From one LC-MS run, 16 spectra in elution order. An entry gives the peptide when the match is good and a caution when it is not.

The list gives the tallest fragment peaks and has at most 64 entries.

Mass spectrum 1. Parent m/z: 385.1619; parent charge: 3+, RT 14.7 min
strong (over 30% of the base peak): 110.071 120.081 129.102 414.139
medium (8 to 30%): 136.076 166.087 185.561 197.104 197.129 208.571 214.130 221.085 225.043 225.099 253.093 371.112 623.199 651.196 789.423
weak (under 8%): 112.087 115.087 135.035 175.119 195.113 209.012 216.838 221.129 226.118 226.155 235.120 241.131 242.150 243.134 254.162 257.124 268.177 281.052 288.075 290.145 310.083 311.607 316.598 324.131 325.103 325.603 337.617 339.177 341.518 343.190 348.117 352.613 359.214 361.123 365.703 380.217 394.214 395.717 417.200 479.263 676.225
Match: none found

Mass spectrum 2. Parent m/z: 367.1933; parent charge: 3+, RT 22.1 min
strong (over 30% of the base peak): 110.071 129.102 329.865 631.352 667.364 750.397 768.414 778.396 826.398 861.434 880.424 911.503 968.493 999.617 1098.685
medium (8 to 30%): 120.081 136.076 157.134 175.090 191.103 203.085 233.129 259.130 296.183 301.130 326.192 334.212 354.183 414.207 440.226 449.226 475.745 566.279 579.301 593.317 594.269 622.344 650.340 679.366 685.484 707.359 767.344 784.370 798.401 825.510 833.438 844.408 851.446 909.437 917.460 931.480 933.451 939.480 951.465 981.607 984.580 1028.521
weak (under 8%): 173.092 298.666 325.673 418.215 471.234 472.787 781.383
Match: not identified

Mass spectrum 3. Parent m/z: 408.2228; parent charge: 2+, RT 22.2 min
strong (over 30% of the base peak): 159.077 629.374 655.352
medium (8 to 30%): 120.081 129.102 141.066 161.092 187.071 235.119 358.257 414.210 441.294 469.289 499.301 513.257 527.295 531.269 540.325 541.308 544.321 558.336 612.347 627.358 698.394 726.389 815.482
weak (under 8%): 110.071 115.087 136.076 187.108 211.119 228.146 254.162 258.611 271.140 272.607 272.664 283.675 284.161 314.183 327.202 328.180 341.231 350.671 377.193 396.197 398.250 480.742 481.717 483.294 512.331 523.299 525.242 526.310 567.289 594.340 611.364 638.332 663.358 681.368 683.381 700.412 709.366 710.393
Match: DAARLQAA
Confidence: 98%
Labelled peaks:
161.092 → y2+ +AA
558.336 → y5+ +RLQ
629.374 → y6+ +A
700.412 → y7+ +A
187.071 → b2+ +DA
414.210 → b4+ +AR
527.295 → b5+ +L
655.352 → b6+ +Q
328.180 → b6++
726.389 → b7+ +A
271.140 → y3-H2O+
541.308 → y5-NH3+
612.347 → y6-NH3+
683.381 → y7-NH3+
396.197 → b4-H2O+
638.332 → b6-NH3+
709.366 → b7-NH3+
159.077 → a2+
499.301 → a5+
627.358 → a6+
698.394 → a7+
228.146 → internal AR
341.231 → internal ARL
398.250 → internal RLQ
469.289 → internal ARLQ

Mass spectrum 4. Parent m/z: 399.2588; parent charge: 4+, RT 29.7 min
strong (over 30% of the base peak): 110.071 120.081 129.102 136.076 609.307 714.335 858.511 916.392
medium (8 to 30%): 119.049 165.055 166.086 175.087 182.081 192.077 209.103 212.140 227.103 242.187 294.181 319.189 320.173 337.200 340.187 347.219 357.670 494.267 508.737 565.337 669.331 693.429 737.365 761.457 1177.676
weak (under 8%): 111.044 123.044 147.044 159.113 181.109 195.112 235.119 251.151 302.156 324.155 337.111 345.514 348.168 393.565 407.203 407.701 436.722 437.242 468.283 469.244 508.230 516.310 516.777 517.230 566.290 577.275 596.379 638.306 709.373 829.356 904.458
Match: no peptide assigned

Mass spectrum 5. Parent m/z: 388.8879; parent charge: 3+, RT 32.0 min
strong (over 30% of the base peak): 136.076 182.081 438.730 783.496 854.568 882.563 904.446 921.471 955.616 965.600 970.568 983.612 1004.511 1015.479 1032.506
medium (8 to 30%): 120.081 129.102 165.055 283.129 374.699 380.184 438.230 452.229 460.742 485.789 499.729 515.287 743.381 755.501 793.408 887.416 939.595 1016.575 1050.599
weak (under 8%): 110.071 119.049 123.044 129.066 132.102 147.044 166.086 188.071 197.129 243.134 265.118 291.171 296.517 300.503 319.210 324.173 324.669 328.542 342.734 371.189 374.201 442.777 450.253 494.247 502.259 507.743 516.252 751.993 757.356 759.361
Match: no peptide assigned

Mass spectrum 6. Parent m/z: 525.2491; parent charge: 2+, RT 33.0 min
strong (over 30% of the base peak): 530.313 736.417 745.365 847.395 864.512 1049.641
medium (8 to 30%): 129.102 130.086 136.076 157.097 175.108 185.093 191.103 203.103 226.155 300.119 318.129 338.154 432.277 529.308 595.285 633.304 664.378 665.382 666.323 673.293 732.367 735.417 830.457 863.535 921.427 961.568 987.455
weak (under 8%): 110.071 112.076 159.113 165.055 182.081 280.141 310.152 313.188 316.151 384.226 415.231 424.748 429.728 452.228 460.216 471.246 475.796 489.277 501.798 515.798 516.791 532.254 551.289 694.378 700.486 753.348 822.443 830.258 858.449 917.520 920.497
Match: unassigned

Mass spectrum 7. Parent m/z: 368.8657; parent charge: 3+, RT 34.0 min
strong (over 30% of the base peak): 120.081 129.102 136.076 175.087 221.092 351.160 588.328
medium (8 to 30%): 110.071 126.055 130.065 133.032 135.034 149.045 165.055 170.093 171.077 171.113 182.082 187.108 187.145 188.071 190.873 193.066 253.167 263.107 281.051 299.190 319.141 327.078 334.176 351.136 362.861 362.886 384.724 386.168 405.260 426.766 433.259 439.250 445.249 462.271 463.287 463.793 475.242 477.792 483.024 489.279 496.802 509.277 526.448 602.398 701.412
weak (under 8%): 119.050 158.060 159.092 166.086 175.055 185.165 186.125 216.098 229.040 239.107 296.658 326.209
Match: QSSTLIRHY
Confidence: 98%
Labelled peaks:
182.082 → y1+ +Y
319.141 → y2+ +H
475.242 → y3+ +R
588.328 → y4+ +I
701.412 → y5+ +L
445.249 → y7++ +ST
216.098 → b2+ +QS
386.168 → b4-H2O+
384.724 → b7-H2O++
362.861 → p-H2O+++
110.071 → immonium H
136.076 → immonium Y

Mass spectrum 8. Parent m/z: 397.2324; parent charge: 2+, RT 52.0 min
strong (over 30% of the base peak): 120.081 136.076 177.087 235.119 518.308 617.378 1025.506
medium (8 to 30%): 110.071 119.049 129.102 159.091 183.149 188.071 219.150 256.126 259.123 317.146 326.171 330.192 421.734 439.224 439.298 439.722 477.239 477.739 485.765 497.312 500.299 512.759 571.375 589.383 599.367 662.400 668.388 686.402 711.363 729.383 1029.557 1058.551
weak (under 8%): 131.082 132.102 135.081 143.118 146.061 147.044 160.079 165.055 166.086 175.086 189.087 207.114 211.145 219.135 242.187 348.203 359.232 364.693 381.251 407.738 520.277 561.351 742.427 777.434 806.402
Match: HPLLGVSA
Confidence: 60%
Labelled peaks:
177.087 → y2+ +SA
235.119 → b2+ +HP
348.203 → b3+ +L
518.308 → b5+ +LG
617.378 → b6+ +V
330.192 → b3-H2O+
500.299 → b5-H2O+
599.367 → b6-H2O+
686.402 → b7-H2O+
589.383 → a6+
381.251 → internal PLLG
110.071 → immonium H

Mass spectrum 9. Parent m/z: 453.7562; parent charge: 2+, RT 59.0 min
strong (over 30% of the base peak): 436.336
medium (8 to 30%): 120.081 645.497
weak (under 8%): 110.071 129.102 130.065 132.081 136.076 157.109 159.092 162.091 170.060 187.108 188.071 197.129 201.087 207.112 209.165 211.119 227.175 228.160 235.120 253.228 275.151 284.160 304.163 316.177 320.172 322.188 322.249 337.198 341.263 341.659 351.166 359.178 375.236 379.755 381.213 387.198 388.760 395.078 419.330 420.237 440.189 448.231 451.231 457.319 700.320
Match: KPQATPPPA
Confidence: 45%
Labelled peaks:
187.108 → y2+ +PA
284.160 → y3+ +P
381.213 → y4+ +P

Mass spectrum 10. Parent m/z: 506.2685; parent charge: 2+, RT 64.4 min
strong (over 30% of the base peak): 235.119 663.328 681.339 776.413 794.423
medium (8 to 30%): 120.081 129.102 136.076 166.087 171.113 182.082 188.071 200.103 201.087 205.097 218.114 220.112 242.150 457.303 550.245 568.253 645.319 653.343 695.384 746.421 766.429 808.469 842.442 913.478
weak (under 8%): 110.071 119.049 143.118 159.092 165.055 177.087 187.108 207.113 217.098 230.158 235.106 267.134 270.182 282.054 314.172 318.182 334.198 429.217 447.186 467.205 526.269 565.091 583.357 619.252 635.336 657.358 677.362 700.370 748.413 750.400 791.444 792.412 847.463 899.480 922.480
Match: HPTMTILQA
Confidence: 95%
Labelled peaks:
218.114 → y2+ +QA
235.119 → b2+ +HP
467.205 → b4+ +TM
568.253 → b5+ +T
681.339 → b6+ +I
794.423 → b7+ +L
922.480 → b8+ +Q
200.103 → y2-H2O+
201.087 → y2-NH3+
314.172 → y3-NH3+
550.245 → b5-H2O+
663.328 → b6-H2O+
776.413 → b7-H2O+
653.343 → a6+
766.429 → a7+
242.150 → internal LQ
110.071 → immonium H
Looks chimeric with: VAKVGQYTF, charge 2, m/z 506.78; its peaks: y1+ 166.087, b2+ 171.113, y2+ 267.134, b6+ 583.357, b7+ 746.421, y7+ 842.442, b8+ 847.463, y8+ 913.478

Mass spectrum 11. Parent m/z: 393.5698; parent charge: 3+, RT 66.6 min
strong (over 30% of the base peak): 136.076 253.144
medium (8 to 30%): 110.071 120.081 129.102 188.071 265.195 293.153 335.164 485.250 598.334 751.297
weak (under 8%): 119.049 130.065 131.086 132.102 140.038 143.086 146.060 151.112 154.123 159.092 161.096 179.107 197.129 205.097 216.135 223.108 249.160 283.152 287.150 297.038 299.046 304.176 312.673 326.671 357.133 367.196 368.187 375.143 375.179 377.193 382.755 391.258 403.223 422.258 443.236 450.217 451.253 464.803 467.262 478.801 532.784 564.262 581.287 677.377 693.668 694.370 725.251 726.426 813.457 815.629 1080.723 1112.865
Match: none found

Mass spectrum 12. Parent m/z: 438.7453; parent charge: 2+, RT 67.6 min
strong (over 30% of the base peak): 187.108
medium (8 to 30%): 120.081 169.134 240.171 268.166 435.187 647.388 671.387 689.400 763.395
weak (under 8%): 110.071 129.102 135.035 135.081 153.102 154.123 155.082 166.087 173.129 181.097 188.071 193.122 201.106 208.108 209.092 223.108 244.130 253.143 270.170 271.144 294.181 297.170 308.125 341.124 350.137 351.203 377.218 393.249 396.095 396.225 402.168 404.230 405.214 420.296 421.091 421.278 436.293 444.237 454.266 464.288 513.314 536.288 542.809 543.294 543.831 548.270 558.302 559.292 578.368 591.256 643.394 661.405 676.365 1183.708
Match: ISKLPDGF
Confidence: 90%
Labelled peaks:
166.087 → y1+ +F
223.108 → y2+ +G
435.187 → y4+ +PD
548.270 → y5+ +L
676.365 → y6+ +K
763.395 → y7+ +S
173.129 → a2+
120.081 → immonium F

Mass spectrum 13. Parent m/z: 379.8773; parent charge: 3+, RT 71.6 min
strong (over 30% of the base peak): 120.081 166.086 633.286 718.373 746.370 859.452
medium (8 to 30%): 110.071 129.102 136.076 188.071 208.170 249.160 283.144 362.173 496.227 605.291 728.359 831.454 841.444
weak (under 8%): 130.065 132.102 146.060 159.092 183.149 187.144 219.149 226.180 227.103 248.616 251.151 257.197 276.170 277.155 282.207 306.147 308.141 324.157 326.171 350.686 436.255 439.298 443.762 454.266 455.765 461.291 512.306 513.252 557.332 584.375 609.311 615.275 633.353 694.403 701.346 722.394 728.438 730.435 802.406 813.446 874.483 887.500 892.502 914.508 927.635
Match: HSRDHILLF
Confidence: 95%
Labelled peaks:
166.086 → y1+ +F
496.227 → b4+
248.616 → b4++
633.286 → b5+ +H
746.370 → b6+ +I
859.452 → b7+ +L
615.275 → b5-H2O+
308.141 → b5-H2O++
728.359 → b6-H2O+
841.444 → b7-H2O+
605.291 → a5+
718.373 → a6+
831.454 → a7+
251.151 → internal HI
110.071 → immonium H
120.081 → immonium F

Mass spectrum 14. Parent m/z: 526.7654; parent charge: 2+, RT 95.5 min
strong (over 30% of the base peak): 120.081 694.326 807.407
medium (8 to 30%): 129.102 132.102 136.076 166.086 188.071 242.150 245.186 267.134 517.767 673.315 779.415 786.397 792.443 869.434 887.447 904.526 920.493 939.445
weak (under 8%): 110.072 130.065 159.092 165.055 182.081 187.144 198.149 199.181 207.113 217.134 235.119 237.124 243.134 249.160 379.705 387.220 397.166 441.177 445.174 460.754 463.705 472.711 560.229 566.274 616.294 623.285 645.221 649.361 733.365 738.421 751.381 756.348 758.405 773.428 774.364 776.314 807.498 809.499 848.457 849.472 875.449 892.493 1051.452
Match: IGMAHYLTF
Confidence: 90%
Labelled peaks:
166.086 → y1+ +F
267.134 → y2+ +T
751.381 → y6+
939.445 → y8+ +GM
673.315 → b6+
786.397 → b7+ +L
887.447 → b8+ +T
733.365 → y6-H2O+
869.434 → b8-H2O+
758.405 → a7+
517.767 → p-H2O++
397.166 → internal GMAH
110.072 → immonium H
120.081 → immonium F
136.076 → immonium Y

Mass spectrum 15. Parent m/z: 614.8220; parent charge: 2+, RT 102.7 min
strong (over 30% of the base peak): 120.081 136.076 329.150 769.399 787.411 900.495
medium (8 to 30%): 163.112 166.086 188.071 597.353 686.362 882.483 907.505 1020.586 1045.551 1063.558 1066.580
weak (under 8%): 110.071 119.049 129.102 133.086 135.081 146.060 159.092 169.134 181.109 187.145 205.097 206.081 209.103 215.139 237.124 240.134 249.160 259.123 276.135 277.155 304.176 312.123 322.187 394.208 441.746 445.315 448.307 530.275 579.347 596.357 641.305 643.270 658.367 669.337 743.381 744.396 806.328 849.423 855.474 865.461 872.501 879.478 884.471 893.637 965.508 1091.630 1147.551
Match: KSWQGVTIYF
Confidence: 95%
Labelled peaks:
166.086 → y1+ +F
329.150 → y2+ +Y
530.275 → b4+
686.362 → b6+ +GV
787.411 → b7+ +T
394.208 → b7++
900.495 → b8+ +I
1063.558 → b9+ +Y
669.337 → b6-NH3+
769.399 → b7-H2O+
882.483 → b8-H2O+
441.746 → b8-H2O++
1045.551 → b9-H2O+
658.367 → a6+
872.501 → a8+
187.145 → internal TI-CO
215.139 → internal TI
249.160 → internal IY-CO
277.155 → internal IY
120.081 → immonium F
136.076 → immonium Y
159.092 → immonium W

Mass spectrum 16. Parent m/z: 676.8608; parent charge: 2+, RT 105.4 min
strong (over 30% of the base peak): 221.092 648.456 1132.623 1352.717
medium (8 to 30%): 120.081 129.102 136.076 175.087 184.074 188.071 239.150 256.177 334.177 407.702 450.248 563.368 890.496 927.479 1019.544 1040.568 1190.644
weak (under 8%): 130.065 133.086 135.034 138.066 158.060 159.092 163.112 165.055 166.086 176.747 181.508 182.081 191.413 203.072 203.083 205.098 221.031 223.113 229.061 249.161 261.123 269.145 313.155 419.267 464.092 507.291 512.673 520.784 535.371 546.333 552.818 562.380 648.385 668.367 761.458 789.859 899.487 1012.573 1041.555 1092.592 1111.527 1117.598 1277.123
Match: GYIKISVECVEI
Confidence: 50%
Labelled peaks:
1019.544 → y9+
1132.623 → y10+ +I
221.092 → b2+ +GY
334.177 → b3+ +I
761.458 → b7+
890.496 → b8+ +E
1092.592 → b10+ +CV
203.083 → b2-H2O+
1352.717 → p+
136.076 → immonium Y

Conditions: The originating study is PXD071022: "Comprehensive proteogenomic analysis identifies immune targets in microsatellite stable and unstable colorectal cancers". This one is from Homo sapiens. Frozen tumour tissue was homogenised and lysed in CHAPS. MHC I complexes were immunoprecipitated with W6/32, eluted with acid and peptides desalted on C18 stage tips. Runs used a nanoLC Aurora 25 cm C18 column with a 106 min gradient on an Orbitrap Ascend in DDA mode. Recorded for this sample: material: primary tumor tissue (colon); clinical group: colorectal adenocarcinoma; extract: HLA class I peptides (W6/32 immunoprecipitation). The peptides were not produced by a protease digestion step. Instrument: Orbitrap Ascend.